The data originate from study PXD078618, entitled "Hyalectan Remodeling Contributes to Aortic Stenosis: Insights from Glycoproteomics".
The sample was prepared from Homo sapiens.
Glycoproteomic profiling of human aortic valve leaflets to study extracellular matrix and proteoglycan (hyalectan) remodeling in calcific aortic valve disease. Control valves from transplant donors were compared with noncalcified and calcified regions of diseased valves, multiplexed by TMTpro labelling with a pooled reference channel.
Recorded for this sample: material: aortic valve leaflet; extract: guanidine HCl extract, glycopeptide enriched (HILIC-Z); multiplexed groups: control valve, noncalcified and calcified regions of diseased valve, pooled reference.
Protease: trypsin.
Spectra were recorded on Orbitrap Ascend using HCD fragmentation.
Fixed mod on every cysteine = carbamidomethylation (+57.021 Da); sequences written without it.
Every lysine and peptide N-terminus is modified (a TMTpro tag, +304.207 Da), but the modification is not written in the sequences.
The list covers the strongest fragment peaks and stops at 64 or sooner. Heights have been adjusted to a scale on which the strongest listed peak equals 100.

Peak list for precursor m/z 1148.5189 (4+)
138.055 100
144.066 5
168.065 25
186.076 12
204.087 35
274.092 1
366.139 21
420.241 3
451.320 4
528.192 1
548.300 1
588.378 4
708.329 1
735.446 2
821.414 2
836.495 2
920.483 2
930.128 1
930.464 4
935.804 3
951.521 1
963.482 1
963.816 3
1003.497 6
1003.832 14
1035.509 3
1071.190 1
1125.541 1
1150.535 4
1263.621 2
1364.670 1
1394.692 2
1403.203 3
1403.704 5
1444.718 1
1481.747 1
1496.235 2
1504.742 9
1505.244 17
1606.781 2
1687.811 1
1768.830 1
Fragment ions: 138.06 [HexNAc fragment oxonium]; 144.07 [HexNAc fragment oxonium]; 168.07 [HexNAc-2H2O oxonium]; 186.08 [HexNAc-H2O oxonium]; 204.09 [HexNAc oxonium]; 366.14 [HexHexNAc oxonium]; 420.24 [b1]; 451.32 [y1]; 528.19 [Hex2HexNAc oxonium]; 548.30 [b2]; 588.38 [y2]; 708.33 [b3]; 735.45 [y3]; 821.41 [b4]; 836.50 [y4]; 920.48 [b5]; 935.80 [Y0(3+)]; 951.52 [y5]; 1003.50 [Y1(3+)]; 1003.83 [Y1(3+) 13C]; 1035.51 [b6]; 1071.19 [Y2(3+)]; 1150.54 [b7]; 1263.62 [b8]; 1364.67 [b9]; 1403.20 [Y0(2+)]; 1403.70 [Y0(2+) 13C]; 1504.74 [Y1(2+)]; 1505.24 [Y1(2+) 13C]
Putative peptide: DQCIVDDITYNVN(HexNAc4Hex6)DTFHK isolated at M+1 (prob. 0.90)
Modified residues: an N-glycan of composition HexNAc4Hex6 on N13 | Matched intensity: 92% | Cleavages seen: 14 of 17 | Protein: Fibronectin (FN1, P02751) | Position in protein: 516-533 | Organism: Homo sapiens | Neutral mass: 4590.046 Da (M+1 peak) | Order not shown by the fragments: Y10-N13